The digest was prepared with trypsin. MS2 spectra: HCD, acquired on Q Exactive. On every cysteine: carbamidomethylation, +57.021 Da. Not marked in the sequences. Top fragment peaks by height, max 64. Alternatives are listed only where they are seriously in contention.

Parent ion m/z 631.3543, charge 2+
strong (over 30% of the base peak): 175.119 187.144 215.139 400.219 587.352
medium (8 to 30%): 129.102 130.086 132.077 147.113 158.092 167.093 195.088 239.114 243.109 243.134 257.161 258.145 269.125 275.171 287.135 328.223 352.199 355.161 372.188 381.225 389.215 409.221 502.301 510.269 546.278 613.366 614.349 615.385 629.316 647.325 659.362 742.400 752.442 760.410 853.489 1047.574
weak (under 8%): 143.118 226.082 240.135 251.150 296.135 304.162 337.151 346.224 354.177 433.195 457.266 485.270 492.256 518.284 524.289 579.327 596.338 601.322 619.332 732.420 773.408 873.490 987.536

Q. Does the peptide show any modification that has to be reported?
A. No, there is none to report.

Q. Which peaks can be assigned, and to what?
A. 129.102 = y1-H2O | 130.086 = y1-NH3 | 147.113 = y1 | 167.093 = int. GH-CO | 187.144 = a2 | 195.088 = int. GH | 215.139 = b2 | 239.114 = int. HT | 243.109 = int. NQ | 251.150 = int. HL | 257.161 = y2-H2O | 258.145 = y2-NH3 | 275.171 = y2 | 296.135 = int. GHT | 352.199 = int. THL | 372.188 = y3-NH3 | 381.225 = a4 | 389.215 = y3 | 409.221 = b4 | 433.195 = int. GHTH | 485.270 = y4-NH3 | 492.256 = b5-H2O | 502.301 = y4 | 510.269 = b5 | 524.289 = y9(2+) | 615.385 = y5 | 619.332 = a6 | 629.316 = b6-H2O | 647.325 = b6 | 732.420 = a7 | 742.400 = b7-H2O | 752.442 = y6 | 760.410 = b7 | 853.489 = y7 | 873.490 = b8 | 987.536 = b9 | 1047.574 = y9

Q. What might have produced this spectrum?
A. TLGHTHLLNQK
Est. probability: 0.99

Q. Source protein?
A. Flagellin (TDE_1004, Q73NZ6), residues 15 to 25.

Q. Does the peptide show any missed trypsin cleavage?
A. No, none.

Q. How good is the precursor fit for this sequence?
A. A theoretical m/z of 631.3542 puts the error at +0.1 ppm.